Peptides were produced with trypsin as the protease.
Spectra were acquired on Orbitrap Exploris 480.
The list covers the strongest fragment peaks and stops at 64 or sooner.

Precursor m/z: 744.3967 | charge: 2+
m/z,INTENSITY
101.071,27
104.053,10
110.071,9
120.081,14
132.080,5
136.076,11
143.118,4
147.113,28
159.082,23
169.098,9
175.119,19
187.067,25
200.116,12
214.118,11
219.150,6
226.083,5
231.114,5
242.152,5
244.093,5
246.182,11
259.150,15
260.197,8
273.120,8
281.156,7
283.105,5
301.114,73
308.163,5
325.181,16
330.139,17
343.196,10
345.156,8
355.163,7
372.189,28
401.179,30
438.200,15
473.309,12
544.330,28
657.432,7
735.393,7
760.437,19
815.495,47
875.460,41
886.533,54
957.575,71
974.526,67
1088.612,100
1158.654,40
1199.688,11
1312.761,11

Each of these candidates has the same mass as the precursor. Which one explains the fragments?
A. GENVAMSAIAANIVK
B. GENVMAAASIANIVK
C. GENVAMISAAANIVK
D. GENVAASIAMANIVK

It is B, GENVMAAASIANIVK. How many b and y ions does each candidate match? 6 for A, 9 for B, 6 for C and 5 for D.

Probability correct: 99%
Assigned peaks: 1088.61 (y11), 301.11 (b3), 957.58 (y10), 886.53 (y9), 815.50 (y8), 147.11 (y1), 473.31 (y4), 246.18 (y2), 214.12 (int(NV)), 104.05 (Imm-M), 343.20 (int(AASI)), 273.12 (a3), 657.43 (y6), 735.39 (parent-H2O++), 226.08 (int(EN-H2O)), 244.09 (int(EN)), 283.11 (b3-H2O)